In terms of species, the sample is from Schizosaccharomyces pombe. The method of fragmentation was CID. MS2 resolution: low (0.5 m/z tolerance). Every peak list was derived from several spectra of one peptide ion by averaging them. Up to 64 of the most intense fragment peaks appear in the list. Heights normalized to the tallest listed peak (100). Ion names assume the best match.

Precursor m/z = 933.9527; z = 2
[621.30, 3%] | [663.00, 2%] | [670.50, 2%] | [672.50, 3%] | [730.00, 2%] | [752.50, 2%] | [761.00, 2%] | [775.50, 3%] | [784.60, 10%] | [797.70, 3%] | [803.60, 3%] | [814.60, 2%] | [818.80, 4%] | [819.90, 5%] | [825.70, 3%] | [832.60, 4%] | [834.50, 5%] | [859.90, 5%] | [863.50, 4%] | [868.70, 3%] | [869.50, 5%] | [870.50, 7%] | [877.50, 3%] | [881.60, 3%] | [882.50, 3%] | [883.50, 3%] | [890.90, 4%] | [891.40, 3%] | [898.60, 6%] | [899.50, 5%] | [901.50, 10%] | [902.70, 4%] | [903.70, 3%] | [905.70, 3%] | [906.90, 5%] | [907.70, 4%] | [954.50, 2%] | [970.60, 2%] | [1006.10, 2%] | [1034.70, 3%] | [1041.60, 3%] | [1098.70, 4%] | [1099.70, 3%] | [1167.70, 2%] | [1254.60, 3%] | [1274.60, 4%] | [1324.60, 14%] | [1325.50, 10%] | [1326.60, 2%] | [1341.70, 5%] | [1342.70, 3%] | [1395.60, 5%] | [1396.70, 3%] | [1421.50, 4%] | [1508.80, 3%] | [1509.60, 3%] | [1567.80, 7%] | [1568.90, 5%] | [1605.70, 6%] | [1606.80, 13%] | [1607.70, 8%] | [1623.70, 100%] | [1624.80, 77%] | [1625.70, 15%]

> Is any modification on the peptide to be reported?
No reportable modification.

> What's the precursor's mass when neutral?
Take the m/z, subtract 1.00728, multiply what remains by 2, and you get 1865.891 Da.

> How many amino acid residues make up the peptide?
17 residues long.

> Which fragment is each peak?
1623.70 b15+, 1624.80 b15+ isotope, 1324.60 y12-NH3+, 1606.80 b15-NH3+, 1325.50 y12-NH3+ isotope, 784.60 y14++, 1607.70 b15-NH3+ isotope, 1567.80 y14+, 1605.70 b15-H2O+, 1341.70 y12+, 1568.90 y14+ isotope, 1274.60 b12+, 1342.70 y12+ isotope, 1508.80 b14+, 1034.70 y9+

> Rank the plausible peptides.
1. NNAPEGSYTARLFSDPK (confidence 0.99)

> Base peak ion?
Peak at m/z 1623.70, assigned b15+: the first 15 residues (NNAPEGSYTARLFSD), charge 1+.

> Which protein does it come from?
Histidine biosynthesis bifunctional protein his7 (his7, O59667), residues 315 to 331.

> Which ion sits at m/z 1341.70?
Ion: y12+. m/z: 1341.70. Corresponds to the last 12 residues (GSYTARLFSDPK), charge 1+.

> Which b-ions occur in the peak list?
b12, b14 and b15.